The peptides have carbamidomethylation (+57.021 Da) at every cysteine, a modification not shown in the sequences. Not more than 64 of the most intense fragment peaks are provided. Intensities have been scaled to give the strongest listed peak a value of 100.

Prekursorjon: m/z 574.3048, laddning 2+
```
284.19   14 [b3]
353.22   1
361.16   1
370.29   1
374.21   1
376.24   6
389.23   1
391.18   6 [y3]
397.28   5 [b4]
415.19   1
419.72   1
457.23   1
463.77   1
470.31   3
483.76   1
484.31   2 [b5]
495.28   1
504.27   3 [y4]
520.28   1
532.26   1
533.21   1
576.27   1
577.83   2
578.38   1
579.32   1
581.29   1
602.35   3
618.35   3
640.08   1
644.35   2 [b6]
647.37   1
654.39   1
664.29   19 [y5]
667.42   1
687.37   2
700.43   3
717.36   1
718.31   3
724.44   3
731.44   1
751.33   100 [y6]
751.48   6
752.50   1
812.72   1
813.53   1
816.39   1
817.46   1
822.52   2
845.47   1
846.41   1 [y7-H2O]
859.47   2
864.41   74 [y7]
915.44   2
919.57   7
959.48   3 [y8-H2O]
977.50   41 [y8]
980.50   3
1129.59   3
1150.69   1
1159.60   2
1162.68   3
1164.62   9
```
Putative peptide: GLLLSCIEDK
Chance of being right: 0.99
PTMs: only the fixed ones
Monoisotopic mass: 1146.5955 Da
Mass error: -0.4 ppm
Intensity explained: 73%
Protein's organism: Mus musculus
Residues whose order the peaks leave open: G1-L2, E8-K10

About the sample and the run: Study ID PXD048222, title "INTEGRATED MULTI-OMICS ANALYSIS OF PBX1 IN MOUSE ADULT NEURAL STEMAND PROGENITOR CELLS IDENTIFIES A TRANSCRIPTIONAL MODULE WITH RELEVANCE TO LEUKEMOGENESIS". The sample under study is from Mus musculus. Peptides were generated by digestion with trypsin. Acquired on timsTOF Pro 2. Multiply charged fragments may be listed at their singly charged m/z, since the data were charge-deconvoluted.